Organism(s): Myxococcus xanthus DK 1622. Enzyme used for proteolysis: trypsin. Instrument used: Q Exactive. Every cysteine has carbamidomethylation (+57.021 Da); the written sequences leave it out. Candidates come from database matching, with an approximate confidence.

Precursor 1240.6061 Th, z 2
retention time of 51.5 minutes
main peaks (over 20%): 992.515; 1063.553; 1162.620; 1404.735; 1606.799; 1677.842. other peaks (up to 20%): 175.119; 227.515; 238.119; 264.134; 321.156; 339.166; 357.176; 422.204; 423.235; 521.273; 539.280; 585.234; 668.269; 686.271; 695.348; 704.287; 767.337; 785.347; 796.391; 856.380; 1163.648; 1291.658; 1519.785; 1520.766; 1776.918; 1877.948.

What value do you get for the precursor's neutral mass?
Using (m/z − 1.00728) × 2, the mass is 2479.198 Da.

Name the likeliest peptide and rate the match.
DMTGPTTVASDLEVAPVTGGSATFR
Confidence: 99%
Not ruled out: none close

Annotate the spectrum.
{"y1": 175.119, "y3": 423.235, "y7": 695.348, "y8": 796.391, "y10": 992.515, "y11": 1063.553, "y12": 1162.620, "y13": 1291.658, "y14": 1404.735, "y15": 1519.785, "y16": 1606.799, "y17": 1677.842, "y18": 1776.918, "y19": 1877.948, "b7": 704.287, "b6-H2O": 585.234, "b7-H2O": 686.271, "b8-H2O": 785.347, "b9-H2O": 856.380, "internal TGPT": 357.176}